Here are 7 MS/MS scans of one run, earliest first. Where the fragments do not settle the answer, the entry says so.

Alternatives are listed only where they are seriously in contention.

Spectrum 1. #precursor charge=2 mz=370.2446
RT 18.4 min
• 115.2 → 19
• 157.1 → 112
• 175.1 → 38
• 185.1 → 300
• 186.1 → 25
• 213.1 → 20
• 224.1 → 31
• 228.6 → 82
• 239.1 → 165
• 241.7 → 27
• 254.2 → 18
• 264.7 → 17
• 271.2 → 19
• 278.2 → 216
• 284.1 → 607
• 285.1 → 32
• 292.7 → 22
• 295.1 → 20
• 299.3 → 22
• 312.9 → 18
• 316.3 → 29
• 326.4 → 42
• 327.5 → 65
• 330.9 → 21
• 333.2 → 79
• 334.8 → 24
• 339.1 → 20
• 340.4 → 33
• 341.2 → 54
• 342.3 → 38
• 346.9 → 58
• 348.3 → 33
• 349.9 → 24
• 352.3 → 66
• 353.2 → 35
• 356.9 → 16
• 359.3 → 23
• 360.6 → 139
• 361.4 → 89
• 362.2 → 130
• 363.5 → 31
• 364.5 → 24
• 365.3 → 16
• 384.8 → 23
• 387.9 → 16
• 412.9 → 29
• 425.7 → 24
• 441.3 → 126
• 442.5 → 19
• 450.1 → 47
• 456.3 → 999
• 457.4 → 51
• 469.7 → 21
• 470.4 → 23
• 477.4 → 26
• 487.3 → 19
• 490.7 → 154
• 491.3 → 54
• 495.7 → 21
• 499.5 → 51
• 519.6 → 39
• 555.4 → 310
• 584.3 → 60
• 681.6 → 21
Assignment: ALVPLAR
Posterior probability: 75%
Competing matches: none
Measured neutral mass: 738.475 Da
Marked peaks: 456.3 -> y4 | 284.1 -> b3 | 555.4 -> y5 | 185.1 -> b2 | 278.2 -> y5 2+ | 362.2 -> prec-NH3 2+ | 157.1 -> a2 or y1-H2O | 228.6 -> y4 2+ | 341.2 -> y3-H2O | 457.4 -> y4 isotope | 175.1 -> y1 | 359.3 -> y3

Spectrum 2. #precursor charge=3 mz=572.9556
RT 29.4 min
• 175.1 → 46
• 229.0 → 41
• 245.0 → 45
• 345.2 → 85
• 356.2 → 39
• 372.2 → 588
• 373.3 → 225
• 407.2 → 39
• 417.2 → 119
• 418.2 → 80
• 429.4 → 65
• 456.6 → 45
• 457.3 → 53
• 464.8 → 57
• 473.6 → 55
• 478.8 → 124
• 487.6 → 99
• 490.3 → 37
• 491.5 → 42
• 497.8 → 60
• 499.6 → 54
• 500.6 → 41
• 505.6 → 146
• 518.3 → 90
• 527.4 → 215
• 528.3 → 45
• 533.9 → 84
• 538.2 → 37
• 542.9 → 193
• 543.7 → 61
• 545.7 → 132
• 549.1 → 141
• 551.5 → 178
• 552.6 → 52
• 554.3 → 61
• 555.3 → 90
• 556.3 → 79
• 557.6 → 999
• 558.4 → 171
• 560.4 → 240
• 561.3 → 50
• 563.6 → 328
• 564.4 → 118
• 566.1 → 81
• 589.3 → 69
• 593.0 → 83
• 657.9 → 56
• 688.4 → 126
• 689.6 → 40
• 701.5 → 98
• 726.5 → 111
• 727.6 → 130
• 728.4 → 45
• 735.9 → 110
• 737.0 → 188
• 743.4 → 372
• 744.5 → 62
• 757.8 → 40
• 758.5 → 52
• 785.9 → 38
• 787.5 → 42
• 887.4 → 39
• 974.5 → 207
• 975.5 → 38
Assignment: no confident match
Measured neutral mass: 1715.845 Da

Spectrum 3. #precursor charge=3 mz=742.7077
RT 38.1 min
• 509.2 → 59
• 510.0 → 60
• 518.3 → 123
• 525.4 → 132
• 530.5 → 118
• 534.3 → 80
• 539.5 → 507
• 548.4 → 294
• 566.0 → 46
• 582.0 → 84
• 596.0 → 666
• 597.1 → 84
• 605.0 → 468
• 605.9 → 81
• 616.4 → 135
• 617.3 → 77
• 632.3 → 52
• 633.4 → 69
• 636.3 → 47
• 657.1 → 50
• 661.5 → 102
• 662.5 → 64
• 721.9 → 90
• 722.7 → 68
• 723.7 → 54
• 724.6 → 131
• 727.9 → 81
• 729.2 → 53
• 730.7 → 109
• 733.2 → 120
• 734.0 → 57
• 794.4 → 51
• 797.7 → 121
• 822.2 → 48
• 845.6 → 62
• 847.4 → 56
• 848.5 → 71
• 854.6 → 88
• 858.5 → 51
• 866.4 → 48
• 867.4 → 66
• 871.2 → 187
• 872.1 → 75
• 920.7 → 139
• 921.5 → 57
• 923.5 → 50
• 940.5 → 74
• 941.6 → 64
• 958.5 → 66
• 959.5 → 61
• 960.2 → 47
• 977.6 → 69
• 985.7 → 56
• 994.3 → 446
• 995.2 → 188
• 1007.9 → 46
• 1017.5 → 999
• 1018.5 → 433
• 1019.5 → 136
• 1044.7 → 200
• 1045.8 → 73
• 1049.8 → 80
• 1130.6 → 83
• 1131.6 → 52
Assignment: unknown
Measured neutral mass: 2225.101 Da

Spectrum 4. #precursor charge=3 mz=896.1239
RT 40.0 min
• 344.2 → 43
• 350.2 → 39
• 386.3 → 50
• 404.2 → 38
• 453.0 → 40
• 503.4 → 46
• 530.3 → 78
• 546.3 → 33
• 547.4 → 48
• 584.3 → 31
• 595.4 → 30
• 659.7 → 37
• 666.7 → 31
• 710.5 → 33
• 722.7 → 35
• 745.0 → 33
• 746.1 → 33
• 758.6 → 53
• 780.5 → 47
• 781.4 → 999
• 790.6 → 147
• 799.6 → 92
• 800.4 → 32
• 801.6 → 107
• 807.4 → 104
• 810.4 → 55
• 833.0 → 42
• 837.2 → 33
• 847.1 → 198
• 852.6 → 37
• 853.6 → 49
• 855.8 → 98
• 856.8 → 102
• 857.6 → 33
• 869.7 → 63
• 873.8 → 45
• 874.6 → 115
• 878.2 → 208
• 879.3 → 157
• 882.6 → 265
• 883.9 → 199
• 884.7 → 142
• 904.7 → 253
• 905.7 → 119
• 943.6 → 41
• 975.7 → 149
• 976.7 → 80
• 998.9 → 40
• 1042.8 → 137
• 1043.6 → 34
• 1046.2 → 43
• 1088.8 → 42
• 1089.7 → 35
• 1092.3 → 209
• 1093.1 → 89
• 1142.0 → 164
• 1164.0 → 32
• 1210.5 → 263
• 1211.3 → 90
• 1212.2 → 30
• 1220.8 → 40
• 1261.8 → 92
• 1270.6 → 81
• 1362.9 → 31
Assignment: unknown
Measured neutral mass: 2685.350 Da

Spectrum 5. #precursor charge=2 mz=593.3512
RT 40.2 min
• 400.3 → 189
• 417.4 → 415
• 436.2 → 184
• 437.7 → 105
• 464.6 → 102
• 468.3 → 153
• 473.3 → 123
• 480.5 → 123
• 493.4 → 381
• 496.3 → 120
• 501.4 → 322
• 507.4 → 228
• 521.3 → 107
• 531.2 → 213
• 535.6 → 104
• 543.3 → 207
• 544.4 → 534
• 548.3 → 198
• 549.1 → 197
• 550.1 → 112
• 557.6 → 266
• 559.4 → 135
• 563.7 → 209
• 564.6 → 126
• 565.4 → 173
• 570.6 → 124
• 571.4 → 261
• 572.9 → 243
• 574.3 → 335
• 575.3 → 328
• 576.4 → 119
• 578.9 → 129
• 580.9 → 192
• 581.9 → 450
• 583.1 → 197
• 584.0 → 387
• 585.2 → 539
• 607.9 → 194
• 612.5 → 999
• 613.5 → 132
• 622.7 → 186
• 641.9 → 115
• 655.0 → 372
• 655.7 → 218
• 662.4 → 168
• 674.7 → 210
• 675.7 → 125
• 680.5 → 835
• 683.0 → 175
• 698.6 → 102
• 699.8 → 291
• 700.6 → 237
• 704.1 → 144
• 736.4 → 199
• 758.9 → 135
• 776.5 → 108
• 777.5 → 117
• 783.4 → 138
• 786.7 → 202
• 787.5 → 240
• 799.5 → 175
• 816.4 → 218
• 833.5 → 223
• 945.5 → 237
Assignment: none found
Measured neutral mass: 1184.688 Da

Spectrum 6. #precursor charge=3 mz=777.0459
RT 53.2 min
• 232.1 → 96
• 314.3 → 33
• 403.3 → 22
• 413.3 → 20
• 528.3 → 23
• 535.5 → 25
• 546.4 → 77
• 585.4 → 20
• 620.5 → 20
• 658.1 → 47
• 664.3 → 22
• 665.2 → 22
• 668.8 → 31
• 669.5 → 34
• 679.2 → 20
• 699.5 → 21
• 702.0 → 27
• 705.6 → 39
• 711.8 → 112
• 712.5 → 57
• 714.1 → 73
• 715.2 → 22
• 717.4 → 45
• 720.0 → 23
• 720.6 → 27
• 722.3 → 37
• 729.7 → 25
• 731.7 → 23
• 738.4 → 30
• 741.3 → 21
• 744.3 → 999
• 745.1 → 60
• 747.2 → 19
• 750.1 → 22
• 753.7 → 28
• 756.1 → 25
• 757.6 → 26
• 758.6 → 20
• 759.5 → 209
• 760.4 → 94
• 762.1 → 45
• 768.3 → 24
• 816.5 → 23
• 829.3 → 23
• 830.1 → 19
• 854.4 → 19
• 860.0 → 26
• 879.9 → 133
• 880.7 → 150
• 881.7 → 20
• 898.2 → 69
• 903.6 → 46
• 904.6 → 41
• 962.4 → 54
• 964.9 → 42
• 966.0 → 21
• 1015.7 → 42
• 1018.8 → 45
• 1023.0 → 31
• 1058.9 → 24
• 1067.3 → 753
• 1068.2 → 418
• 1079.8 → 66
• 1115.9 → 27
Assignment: no peptide assigned
Measured neutral mass: 2328.116 Da

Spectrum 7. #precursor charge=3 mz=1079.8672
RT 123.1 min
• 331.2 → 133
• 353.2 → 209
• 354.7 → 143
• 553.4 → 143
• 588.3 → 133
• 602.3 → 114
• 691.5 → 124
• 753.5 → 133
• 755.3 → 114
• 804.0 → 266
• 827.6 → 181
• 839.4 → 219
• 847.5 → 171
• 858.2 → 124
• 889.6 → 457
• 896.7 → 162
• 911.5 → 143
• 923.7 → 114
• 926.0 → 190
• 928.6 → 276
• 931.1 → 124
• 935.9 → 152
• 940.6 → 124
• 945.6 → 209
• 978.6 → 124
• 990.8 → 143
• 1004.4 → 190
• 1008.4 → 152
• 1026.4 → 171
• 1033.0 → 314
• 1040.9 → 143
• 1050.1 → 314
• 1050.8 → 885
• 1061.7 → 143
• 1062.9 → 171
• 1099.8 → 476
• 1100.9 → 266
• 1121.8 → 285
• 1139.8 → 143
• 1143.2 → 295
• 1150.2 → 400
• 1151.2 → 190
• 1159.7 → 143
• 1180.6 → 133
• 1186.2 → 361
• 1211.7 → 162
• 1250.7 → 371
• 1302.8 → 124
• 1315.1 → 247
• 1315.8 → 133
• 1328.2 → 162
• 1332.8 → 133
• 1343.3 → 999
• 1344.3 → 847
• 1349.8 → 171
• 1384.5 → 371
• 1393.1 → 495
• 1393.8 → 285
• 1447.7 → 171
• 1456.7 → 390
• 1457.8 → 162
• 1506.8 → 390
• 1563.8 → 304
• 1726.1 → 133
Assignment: no confident match
Measured neutral mass: 3236.580 Da

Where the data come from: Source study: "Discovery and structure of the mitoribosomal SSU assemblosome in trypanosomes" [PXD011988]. Sample source (organism): Trypanosoma brucei brucei TREU927. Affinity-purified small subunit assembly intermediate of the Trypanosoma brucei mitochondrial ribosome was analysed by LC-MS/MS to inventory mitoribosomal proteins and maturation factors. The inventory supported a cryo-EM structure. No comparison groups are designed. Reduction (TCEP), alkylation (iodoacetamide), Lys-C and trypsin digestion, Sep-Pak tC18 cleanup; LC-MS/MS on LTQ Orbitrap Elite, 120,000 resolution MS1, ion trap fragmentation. Sample conditions: strain: TREU927; material: affinity-purified mitoribosomal small subunit assembly intermediate. Digest: trypsin. Mass spectrometer: LTQ Orbitrap Elite. Low-resolution MS/MS; allow 0.5 m/z on fragment masses.